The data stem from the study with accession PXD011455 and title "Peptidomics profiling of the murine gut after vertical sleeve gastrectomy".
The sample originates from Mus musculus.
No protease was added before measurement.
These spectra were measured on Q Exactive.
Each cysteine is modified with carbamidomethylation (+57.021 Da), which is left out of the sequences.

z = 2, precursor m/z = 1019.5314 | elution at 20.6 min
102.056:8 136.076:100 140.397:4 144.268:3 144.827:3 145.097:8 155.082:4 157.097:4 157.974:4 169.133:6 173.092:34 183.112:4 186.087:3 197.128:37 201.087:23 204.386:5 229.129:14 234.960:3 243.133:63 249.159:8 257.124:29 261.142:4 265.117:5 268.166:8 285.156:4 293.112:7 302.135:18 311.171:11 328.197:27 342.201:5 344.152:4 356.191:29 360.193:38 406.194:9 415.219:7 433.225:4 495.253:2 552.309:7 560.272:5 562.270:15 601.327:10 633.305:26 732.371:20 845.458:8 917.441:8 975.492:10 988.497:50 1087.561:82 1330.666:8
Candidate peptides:
1. VGAGAPVYMAAVLEYLTAEI - strong, 90%
Precursor error: -0.5 ppm
Cleavages seen: 9 of 19
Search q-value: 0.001
Observed mass: 2037.048 Da
Stretches of unproven order: V1-G2, A3-G4, P6-V7, Y8-A10, L13-L16, T17-A18, E19-I20
Ion assignments: {"261.142": "y2", "433.225": "y4", "157.097": "b2", "285.156": "b4", "356.191": "b5", "552.309": "b7", "917.441": "b10", "988.497": "b11", "1087.561": "b12", "243.133": "y2-H2O", "415.219": "y4-H2O", "328.197": "a5", "145.097": "int TA-CO", "155.082": "int TA-H2O", "169.133": "int PV-CO", "173.092": "int TA", "186.087": "int GAG", "197.128": "int PV", "201.087": "int AE", "257.124": "int GAGA", "265.117": "int EY-CO", "268.166": "int APV", "293.112": "int EY", "302.135": "int TAE", "342.201": "int VLE", "360.193": "int PVY", "406.194": "int LEY", "562.270": "int PVYMA", "633.305": "int PVYMAA", "102.056": "imm(E)", "136.076": "imm(Y)"}